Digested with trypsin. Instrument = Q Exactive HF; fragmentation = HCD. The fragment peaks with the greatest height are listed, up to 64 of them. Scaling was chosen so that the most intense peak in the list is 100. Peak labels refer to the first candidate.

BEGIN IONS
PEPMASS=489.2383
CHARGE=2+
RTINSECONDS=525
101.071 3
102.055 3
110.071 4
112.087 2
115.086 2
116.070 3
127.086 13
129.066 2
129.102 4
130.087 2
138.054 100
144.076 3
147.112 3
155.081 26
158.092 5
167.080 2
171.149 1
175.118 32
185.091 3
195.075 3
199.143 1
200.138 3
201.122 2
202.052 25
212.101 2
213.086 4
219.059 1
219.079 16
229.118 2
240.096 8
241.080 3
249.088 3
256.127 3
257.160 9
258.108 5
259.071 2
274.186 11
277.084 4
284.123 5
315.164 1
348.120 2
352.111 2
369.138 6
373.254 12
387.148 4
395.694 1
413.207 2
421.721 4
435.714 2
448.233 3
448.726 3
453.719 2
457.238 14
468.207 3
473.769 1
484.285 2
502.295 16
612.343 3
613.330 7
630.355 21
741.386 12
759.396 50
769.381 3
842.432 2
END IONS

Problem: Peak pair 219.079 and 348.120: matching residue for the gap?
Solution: The spacing of 129.041 matches glutamate (E), whose residue mass is 129.043.

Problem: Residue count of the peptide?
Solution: Its length is 8 residues.

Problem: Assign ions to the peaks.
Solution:
101.071 imm(Q)
102.055 imm(E)
112.087 imm(R-NH3)
155.081 b2-CH4SO
158.092 y1-NH3
175.118 y1
219.079 b2
257.160 y2-NH3
274.186 y2
284.123 b3-CH4SO
348.120 b3
369.138 EQE-H2O internal
373.254 y3
387.148 EQE internal
421.721 y7-CH4SO 2+
453.719 y7 2+
457.238 precursor-CH4SO 2+
484.285 y4-H2O
502.295 y4
612.343 y5-H2O
613.330 y5-NH3
630.355 y5
741.386 y6-H2O
759.396 y6
842.432 y7-CH4SO

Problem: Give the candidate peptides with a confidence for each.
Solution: AM(ox)EQEVVR (high)

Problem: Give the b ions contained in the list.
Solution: b2 and b3.

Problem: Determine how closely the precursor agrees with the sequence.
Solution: The mass error is -2.8 ppm, as the calculated m/z is 489.2397.

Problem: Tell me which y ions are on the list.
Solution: y1, y2, y3, y4, y5, y6 and y7.